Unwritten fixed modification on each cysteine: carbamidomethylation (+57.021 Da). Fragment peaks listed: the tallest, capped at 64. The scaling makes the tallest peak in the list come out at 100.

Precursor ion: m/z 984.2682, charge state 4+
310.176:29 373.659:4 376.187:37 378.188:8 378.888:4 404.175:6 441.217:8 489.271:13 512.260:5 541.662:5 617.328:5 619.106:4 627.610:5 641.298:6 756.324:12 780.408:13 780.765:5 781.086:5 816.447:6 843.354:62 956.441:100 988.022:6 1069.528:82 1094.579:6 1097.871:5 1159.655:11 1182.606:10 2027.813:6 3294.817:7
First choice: LDFLQSATGLILALFM[Oxidation]IAHM[Oxidation]FLVSSILISDEAMYK
Estimated confidence: probable
Other contenders: n/a
Modifications: oxidation on M16 and oxidation on M20
Calculated mass: 3933.0382 Da
Error: +1.4 ppm
Intensity explained: 77%
Protein's organism: Helicobacter pylori
Stretches of unproven order: L1-F3, S6-S25, Y34-K35
Peak identities: 310.176 -> y2; 376.187 -> b3; 441.217 -> y3; 489.271 -> b4; 512.260 -> y4; 617.328 -> b5; 641.298 -> y5; 756.324 -> y6; 843.354 -> y7; 956.441 -> y8; 1069.528 -> y9; 1182.606 -> y10

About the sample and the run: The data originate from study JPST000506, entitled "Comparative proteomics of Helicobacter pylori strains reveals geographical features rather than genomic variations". The sample: organism: Helicobacter pylori. Protease for the digest: trypsin.